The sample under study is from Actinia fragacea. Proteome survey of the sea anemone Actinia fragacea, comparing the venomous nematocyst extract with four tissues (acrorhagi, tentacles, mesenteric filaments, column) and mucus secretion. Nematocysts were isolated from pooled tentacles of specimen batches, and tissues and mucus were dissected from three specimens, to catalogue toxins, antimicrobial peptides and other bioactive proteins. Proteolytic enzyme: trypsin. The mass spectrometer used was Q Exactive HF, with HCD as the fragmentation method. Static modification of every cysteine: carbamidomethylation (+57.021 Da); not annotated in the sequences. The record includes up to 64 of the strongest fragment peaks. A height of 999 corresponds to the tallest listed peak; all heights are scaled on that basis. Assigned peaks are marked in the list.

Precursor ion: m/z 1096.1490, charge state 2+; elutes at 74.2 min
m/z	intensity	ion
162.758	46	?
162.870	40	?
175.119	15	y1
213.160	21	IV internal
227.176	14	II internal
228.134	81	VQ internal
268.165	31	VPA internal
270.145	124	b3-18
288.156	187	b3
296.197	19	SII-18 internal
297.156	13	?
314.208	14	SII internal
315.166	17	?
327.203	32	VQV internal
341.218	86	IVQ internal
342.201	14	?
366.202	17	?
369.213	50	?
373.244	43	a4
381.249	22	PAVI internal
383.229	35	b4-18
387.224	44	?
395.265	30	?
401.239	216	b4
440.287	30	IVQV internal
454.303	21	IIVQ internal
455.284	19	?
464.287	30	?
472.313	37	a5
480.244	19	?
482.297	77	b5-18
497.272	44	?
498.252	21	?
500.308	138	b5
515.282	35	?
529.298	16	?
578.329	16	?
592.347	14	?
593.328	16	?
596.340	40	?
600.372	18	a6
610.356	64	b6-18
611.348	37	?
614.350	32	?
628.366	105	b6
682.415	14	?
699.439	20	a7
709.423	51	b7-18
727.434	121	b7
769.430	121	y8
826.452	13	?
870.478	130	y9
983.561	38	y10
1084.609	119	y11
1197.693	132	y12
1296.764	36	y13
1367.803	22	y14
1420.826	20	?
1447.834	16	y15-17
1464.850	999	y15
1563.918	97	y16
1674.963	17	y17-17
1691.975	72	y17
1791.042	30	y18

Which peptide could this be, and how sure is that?
SSIIVQVPAVITITPAGGNVVR (prob. 0.99)

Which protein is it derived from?
Hemicentin-1-like (LOC116304112, A0A6P8IRY4, Actinia tenebrosa), residues 667 to 688.